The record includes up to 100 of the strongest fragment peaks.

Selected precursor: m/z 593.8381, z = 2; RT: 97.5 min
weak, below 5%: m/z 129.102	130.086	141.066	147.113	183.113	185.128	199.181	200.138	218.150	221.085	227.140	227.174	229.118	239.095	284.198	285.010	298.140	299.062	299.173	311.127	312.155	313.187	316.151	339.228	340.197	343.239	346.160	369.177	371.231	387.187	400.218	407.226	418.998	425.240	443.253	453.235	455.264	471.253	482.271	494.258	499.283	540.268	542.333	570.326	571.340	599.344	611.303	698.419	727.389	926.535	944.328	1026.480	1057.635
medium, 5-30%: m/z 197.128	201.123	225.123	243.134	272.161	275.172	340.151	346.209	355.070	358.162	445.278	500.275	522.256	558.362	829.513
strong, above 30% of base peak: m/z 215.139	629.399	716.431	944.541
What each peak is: 129.102 is y1-H2O; 130.086 is y1-NH3; 147.113 is y1; 185.128 is int(AL); 200.138 is y2-H2O; 201.123 is y2-NH3; 215.139 is a2; 218.150 is y2; 225.123 is b2-H2O; 229.118 is int(LD); 243.134 is b2; 272.161 is int(LSA); 275.172 is y3; 284.198 is int(ALV); 298.140 is int(DLS-H2O); 299.173 is int(VAGA); 316.151 is int(DLS); 340.151 is b3-H2O; 346.209 is y4; 358.162 is b3; 371.231 is int(SALV); 387.187 is int(DLSA); 445.278 is y5; 453.235 is b4-H2O; 540.268 is b5-H2O; 558.362 is y6; 611.303 is b6-H2O; 629.399 is y7; 698.419 is y8-H2O; 716.431 is y8; 829.513 is y9; 926.535 is y10-H2O; 944.541 is y10; 1057.635 is y11
Suggested sequence: ELDLSALVAGAK
P(correct): 0.50
Also possible: EIDLSALVAGAK (prob. 0.50)
Mass alone cannot separate the I and L versions.
Precursor neutral mass: 1185.662 Da

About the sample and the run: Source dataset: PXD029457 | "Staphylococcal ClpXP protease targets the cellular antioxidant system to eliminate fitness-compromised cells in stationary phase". Sampled organism(s): Staphylococcus aureus. Protease used: trypsin. Note that the instrument was Orbitrap Fusion Lumos.